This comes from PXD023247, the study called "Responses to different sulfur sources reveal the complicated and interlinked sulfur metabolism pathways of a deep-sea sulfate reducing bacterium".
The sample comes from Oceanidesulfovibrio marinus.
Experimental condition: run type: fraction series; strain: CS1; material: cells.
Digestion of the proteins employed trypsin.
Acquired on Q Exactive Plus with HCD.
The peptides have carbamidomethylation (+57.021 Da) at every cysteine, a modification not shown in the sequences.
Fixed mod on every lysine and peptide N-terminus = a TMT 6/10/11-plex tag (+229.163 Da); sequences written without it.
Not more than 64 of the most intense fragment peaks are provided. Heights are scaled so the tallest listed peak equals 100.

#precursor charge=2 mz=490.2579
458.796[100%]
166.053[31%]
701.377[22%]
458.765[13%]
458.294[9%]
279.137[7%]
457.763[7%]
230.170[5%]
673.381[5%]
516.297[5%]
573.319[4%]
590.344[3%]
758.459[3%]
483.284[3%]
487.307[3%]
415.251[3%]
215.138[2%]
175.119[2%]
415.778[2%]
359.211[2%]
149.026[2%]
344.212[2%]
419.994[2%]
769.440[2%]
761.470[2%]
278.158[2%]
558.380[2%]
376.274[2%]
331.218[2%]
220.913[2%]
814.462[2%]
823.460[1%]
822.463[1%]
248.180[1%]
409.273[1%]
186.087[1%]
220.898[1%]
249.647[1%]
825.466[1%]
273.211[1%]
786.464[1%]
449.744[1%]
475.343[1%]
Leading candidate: NATGQIM(+15.99)
Posterior probability: 99%
Mods: oxidation on M7 | Theoretical neutral mass: 978.5007 Da | Explained intensity: 34% | Backbone bonds with an ion: 6 of 6 | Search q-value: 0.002 | Specificity: one end was not made by the enzyme
Fragment annotation: [(166.053, "y1"), (215.138, "y2-CH4SO"), (230.170, "tag ion"), (279.137, "y2"), (344.212, "b1"), (415.251, "b2"), (516.297, "b3"), (573.319, "b4"), (673.381, "a5"), (701.377, "b5"), (786.464, "a6"), (814.462, "b6")]